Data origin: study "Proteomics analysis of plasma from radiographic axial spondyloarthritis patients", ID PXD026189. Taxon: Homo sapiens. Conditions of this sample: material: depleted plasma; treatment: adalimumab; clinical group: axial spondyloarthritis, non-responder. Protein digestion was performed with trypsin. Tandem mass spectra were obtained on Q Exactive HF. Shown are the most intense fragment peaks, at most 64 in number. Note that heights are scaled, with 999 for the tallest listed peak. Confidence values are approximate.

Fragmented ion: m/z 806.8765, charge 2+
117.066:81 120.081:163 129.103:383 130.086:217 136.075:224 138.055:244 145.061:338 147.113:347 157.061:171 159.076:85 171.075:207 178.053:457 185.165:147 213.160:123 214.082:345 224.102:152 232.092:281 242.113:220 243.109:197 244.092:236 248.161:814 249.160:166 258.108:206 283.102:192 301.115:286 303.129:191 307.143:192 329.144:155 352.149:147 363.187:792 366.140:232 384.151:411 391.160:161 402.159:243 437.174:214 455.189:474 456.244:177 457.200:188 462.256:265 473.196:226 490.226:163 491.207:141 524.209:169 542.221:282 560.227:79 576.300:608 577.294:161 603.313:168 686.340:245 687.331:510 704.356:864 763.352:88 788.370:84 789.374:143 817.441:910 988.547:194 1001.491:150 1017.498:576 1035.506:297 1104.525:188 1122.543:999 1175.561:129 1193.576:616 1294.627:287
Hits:
- SGSSTASW(diox)IQNVDTK, high
Modified residues: dioxidation on W8
Chemical formula: C66H105N19O28
Theoretical neutral mass: 1611.7376 Da
Precursor mass error: +0.5 ppm
Matched intensity: 63%
Bond coverage: 13 of 14
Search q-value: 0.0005
Taxon: Homo sapiens
Measured neutral mass: 1611.738 Da
Residues whose order the peaks leave open: S1-G2
Explained peaks: 117.066 [a2], 129.103 [y1-H2O], 130.086 [y1-NH3], 145.061 [b2], 147.113 [y1], 159.076 [AS internal], 214.082 [b3-H2O], 232.092 [b3], 243.109 [QN internal], 248.161 [y2], 301.115 [b4-H2O], 329.144 [NVD internal], 363.187 [y3], 402.159 [b5-H2O], 462.256 [y4], 473.196 [b6-H2O], 490.226 [ASW(diox)I internal], 491.207 [b6], 560.227 [b7-H2O], 576.300 [y5], 686.340 [y6-H2O], 687.331 [y6-NH3], 704.356 [y6], 817.441 [y7], 1017.498 [y8-H2O], 1035.506 [y8], 1104.525 [y9-H2O], 1122.543 [y9], 1175.561 [y10-H2O], 1193.576 [y10], 1294.627 [y11]